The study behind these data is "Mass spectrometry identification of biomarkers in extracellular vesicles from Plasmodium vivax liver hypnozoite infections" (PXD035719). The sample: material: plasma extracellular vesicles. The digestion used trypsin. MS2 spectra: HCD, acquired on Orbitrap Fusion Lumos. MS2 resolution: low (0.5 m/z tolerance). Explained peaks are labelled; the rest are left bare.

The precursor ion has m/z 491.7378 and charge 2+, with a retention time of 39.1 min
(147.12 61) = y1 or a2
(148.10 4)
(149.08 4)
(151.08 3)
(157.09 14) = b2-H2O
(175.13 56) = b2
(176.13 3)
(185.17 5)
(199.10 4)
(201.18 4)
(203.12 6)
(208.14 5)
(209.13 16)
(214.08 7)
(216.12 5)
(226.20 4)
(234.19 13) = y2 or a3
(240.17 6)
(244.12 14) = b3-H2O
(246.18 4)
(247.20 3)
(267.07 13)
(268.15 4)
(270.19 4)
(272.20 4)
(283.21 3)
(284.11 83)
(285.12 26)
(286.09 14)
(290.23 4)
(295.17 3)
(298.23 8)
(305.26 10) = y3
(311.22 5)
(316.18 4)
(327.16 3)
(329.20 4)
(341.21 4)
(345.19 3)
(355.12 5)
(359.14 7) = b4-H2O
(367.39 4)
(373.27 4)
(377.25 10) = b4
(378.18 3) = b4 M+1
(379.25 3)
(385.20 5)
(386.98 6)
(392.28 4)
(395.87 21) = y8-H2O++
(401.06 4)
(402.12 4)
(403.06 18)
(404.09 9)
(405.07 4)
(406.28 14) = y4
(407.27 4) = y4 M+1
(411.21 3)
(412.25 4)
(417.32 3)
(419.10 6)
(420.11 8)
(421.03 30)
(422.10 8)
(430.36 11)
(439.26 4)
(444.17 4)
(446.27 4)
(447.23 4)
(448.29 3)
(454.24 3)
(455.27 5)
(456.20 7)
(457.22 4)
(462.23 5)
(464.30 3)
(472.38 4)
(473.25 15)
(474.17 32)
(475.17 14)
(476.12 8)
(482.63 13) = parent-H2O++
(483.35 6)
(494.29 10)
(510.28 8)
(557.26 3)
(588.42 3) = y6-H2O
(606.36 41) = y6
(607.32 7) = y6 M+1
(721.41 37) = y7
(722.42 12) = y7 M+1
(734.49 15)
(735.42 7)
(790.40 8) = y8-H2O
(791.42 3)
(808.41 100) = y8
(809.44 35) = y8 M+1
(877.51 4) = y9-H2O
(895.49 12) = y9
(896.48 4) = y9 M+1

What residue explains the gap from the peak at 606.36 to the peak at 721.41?
Subtraction gives 115.05, which matches the residue mass of aspartate (D) (115.03).

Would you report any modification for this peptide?
No.

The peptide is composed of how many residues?
Peptide length = 10 residues.

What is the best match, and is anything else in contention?
SSSDLSTASK - 99%

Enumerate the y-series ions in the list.
y3, y4, y6, y7, y8 and y9.

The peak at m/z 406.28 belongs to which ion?
You are looking at y4 at m/z 406.28, which corresponds to the last 4 residues (TASK), charge 1+.

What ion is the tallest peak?
That's y8 at m/z 808.41, in other words the last 8 residues (SDLSTASK), charge 1+.

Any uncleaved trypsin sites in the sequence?
None were missed.